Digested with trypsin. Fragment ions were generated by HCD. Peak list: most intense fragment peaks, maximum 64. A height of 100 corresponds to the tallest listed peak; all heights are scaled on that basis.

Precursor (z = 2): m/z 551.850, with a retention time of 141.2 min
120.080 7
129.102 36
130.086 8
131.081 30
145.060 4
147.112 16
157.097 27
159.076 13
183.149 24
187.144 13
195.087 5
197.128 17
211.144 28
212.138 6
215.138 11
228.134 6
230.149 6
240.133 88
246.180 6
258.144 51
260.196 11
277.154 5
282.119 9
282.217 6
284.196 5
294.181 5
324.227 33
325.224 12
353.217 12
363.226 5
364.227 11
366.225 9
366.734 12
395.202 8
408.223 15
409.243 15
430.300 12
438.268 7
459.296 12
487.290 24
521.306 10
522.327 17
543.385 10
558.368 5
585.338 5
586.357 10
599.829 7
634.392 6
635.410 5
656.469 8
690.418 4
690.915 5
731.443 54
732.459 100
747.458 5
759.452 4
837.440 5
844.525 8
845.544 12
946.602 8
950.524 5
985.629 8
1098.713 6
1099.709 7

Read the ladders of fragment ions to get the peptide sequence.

The 2+ precursor ion, m/z 551.850, has neutral mass 1101.685 Da.

The y ladder begins at 19.018 (water plus a proton) and is read from the C-terminus:
y1 147.112: +128.094 = K
y2 246.180: +99.068 = V
y3 409.243: +163.063 = Y
y4 522.327: +113.084 = L/I
y5 635.410: +113.083 = L/I
y6 732.459: +97.049 = P
y7 845.544: +113.085 = L/I
y8 946.602: +101.058 = T
Whole peptide (MH+) minus the last y ion: 156.09 = a gap that may be R, or G + V (this step gives no order)

Starting from a proton (1.007), the b series reads from the N-terminus:
b? 157.097: +156.090 = a gap that may be R, or G + V (this step gives no order)
b? 258.144: +101.047 = T

Putting the steps together: <156.090>TLPLLYVK. This is not a full sequence. I and L are not distinguished.

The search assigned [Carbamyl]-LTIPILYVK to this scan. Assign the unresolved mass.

[Carbamyl]-L weighs 156.090, for the gap of 156.090.
Total: 1101.680 Da calculated, 1101.685 Da from the precursor.

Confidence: high
Peak labels:
129.102 a1
130.086 y1-NH3
147.112 y1
157.097 b1
183.149 int IP-CO
187.144 int TI-CO
197.128 int TI-H2O
211.144 int IP
215.138 int TI
230.149 a2
240.133 b2-H2O
246.180 y2
258.144 b2
277.154 int LY
324.227 int IPI
353.217 b3-H2O
366.734 y6++
409.243 y3
487.290 int PILY
522.327 y4
586.357 int PILYV
635.410 y5
732.459 y6
845.544 y7
946.602 y8